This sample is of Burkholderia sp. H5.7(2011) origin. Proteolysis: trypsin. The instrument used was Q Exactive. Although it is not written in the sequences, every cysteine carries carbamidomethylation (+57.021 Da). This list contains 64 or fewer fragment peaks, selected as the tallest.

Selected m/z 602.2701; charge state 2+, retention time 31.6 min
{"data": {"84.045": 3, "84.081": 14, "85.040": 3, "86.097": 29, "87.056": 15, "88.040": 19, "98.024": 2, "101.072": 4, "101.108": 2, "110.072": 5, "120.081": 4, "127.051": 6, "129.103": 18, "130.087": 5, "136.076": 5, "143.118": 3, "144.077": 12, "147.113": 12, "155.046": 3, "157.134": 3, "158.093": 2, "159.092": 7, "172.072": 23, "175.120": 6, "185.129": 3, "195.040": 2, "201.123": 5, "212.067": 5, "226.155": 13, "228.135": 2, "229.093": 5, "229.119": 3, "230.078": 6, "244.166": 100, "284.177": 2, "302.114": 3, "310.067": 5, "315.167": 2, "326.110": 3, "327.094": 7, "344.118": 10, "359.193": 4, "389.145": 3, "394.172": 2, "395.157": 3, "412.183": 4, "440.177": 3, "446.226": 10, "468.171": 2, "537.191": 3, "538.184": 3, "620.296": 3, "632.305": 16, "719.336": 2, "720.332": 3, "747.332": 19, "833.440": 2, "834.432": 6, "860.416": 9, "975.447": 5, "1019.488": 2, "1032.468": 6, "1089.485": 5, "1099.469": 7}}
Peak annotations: imm K-NH3 84.081, imm L/I 86.097, a1 87.056, imm D 88.040, imm K 101.108, y1-H2O 129.103, y1-NH3 130.087, a2 144.077, y1 147.113, b2-NH3 155.046, imm W 159.092, b2 172.072, internal DL-CO 201.123, b3-NH3 212.067, y2-H2O 226.155, b3 229.093, internal DL 229.119, internal GGD 230.078, y2 244.166, internal DW 302.114, b4-H2O 326.110, b4-NH3 327.094, b4 344.118, y3 359.193, internal DWS 389.145, b5-NH3 440.177, y4 446.226, y5 632.305, y6 747.332, y7 860.416, y8 975.447, y9 1032.468, y10 1089.485
Sequence: NGGDLDWSDPK
Certainty: 99%
Modifications: none
Molecular formula: C51H74N14O20
Monoisotopic mass: 1202.5204 Da
Explained intensity: 79%
Cleavages seen: 10 of 10
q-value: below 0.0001
Measured neutral mass: 1202.526 Da